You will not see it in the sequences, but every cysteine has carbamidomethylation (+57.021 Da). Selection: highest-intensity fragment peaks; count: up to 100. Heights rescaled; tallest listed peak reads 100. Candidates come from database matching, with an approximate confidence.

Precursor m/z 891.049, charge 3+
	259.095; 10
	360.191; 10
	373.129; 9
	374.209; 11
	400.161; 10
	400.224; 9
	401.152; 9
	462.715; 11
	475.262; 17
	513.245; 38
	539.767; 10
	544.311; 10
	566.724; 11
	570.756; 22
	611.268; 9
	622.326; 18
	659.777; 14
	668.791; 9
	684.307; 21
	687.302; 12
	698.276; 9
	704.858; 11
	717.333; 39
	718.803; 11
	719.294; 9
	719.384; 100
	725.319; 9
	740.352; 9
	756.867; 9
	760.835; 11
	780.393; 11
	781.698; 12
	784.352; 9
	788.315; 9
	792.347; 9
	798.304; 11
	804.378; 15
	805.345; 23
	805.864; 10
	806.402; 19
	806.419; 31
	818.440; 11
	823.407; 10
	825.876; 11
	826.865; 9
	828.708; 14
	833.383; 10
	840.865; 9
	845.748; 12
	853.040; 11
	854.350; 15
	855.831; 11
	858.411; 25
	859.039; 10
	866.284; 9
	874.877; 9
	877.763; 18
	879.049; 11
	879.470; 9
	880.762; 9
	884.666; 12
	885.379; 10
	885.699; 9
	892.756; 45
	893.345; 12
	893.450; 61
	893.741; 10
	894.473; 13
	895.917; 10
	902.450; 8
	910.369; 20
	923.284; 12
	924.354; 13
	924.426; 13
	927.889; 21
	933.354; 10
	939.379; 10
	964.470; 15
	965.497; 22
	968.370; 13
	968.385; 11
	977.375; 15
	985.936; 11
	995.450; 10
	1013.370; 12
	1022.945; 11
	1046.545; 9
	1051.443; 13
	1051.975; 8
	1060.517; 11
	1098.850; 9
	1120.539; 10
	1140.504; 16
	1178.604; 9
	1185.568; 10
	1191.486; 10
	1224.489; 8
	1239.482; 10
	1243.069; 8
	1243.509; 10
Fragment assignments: y3 (374.209) | y4 (475.262) | y5 (622.326) | y6 (719.384) | y6(2+) (360.191) | y7 (806.419) | y8 (893.450) | y9 (964.470) | y10(2+) (539.767) | y13(2+) (717.333) | y18(2+) (1051.443) | b3 (400.161) | b4 (513.245) | b8 (924.426) | b8(2+) (462.715) | b14(2+) (854.350) | b16(2+) (933.354) | y10-18 (1060.517) | b10-98 (1140.504) | b10-98(2+) (570.756) | b13-18(2+) (788.315) | b14-98(2+) (805.345) | b15-98(2+) (840.865) | b16-18(2+) (924.354) | b17-98(2+) (927.889) | b17-17(2+) (968.370) | precursor-98(3+) (858.411) | precursor-17(3+) (885.379)
Best match: DHFLGPQES[Phospho]FPEENASSPFTQAR
Match probability: 99%
Formula: C114H164N31O42P; Monoisotopic mass: 2670.1388 Da; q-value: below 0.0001; Source protein: Protein unc-13 homolog B (UNC13B, O14795); Measured neutral mass: 2670.125 Da

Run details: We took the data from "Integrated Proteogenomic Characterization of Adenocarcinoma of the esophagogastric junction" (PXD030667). The origin of the sample is Homo sapiens. The proteins underwent trypsin digestion. Which instrument? autoflex.